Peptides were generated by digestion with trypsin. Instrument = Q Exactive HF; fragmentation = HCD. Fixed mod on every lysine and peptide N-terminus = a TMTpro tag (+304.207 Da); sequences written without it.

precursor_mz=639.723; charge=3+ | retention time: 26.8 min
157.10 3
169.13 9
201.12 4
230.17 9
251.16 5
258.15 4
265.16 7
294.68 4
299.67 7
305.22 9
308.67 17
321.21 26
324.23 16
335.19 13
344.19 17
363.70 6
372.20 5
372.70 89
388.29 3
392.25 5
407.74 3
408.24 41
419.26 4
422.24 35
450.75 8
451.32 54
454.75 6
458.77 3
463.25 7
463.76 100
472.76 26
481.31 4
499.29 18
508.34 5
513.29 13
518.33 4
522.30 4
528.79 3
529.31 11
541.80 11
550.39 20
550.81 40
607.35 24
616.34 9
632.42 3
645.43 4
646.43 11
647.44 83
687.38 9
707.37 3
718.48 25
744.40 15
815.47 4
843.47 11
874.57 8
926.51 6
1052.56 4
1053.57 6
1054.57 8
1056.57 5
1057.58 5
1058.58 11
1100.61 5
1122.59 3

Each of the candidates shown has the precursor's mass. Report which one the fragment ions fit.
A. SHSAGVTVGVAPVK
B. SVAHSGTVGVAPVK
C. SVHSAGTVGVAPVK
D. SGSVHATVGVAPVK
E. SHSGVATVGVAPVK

The answer is SHSAGVTVGVAPVK, option A. Count of matched b and y ions: 21 for A, 13 for B, 13 for C, 13 for D and 17 for E.

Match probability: 0.99
Fragment annotation: y1 (451.32), y2 (550.39), y3 (647.44), y3^2+ (324.23), y4 (718.48), y6 (874.57), b1 (392.25), b2 (529.31), b2^2+ (265.16), b3 (616.34), b3^2+ (308.67), b4 (687.38), b4^2+ (344.19), b5 (744.40), b5^2+ (372.70), b6 (843.47), b6^2+ (422.24), b7^2+ (472.76), b8^2+ (522.30), b9 (1100.61), b9^2+ (550.81), b3-H2O^2+ (299.67), b4-H2O^2+ (335.19), b5-H2O^2+ (363.70), b7-H2O (926.51), b7-H2O^2+ (463.76), b8-H2O^2+ (513.29), b9-H2O^2+ (541.80), a6 (815.47), internal GV (157.10), internal VT (201.12), internal GVT (258.15), intact tag (305.22)